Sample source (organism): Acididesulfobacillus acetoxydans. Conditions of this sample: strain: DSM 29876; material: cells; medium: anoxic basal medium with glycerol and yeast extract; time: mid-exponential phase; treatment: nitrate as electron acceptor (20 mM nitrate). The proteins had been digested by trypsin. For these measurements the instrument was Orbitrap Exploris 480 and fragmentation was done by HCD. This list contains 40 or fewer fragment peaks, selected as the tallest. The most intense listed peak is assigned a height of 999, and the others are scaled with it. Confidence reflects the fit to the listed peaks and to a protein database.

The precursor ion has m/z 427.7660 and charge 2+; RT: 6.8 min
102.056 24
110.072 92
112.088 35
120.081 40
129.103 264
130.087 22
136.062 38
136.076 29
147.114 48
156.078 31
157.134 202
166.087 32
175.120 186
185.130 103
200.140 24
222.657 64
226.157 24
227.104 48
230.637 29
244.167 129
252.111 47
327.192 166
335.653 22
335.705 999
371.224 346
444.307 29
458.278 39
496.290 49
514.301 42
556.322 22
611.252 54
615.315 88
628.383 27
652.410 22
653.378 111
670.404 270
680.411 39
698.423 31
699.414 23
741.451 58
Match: IAPEIRR (90%)
Modifications: none | Monoisotopic mass: 853.5134 Da | Precursor mass error: +4.7 ppm | Share of listed intensity explained: 67% | Bond coverage: 4 of 6 | Protein match: Cysteine synthase (DEACI_0293, A0A8S0X182) | Residues: 19-25 | Order not shown by the fragments: P3-E4, I5-R6
Peak assignments: 335.705 -> y5^2+; 371.224 -> y6^2+; 670.404 -> y5; 157.134 -> a2; 175.120 -> y1; 327.192 -> y5-17^2+; 653.378 -> y5-17; 185.130 -> b2; 496.290 -> internal PEIR; 227.104 -> internal PE; 680.411 -> b6; 112.088 -> imm. R-17; 444.307 -> y3; 102.056 -> imm. E; 556.322 -> y4-17